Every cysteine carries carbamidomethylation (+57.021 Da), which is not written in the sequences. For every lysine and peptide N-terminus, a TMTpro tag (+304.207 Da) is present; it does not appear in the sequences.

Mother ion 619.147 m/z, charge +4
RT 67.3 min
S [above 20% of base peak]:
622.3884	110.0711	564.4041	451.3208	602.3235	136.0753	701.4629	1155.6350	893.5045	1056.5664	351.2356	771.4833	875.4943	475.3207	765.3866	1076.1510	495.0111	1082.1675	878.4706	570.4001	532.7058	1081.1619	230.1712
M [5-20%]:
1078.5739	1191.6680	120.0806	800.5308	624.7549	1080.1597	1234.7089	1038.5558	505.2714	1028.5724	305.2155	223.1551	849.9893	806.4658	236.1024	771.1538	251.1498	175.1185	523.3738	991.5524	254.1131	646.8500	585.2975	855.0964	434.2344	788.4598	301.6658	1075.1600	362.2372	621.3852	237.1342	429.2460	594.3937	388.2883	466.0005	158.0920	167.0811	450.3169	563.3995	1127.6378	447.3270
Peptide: KLKLSILYPATTGR
P(correct): 0.99
Calculated monoisotopic mass: 2472.5614 Da | Explained intensity: 28% | Protein: Peroxiredoxin-6 (PRDX6, P30041) | Protein positions: 142-155 | Taxon: Homo sapiens | Order not fixed by the main ion series: K1-K3, T11-G13
Interpreted peaks: 175.1185 -> y1, 434.2344 -> y4, 505.2714 -> y5, 602.3235 -> y6, 301.6658 -> y6++, 765.3866 -> y7, 878.4706 -> y8, 991.5524 -> y9, 1078.5739 -> y10, 1191.6680 -> y11, 466.0005 -> b4+++, 495.0111 -> b5+++, 532.7058 -> b6+++, 855.0964 -> b7++, 570.4001 -> b7+++, 624.7549 -> b8+++, 158.0920 -> y1-NH3, 585.2975 -> y6-NH3, 136.0753 -> imm Y, 305.2155 -> cleaved tag

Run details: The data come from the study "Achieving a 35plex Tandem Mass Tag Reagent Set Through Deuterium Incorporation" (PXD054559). The material is from Homo sapiens. The sample was digested using trypsin. Fragmentation mode: HCD.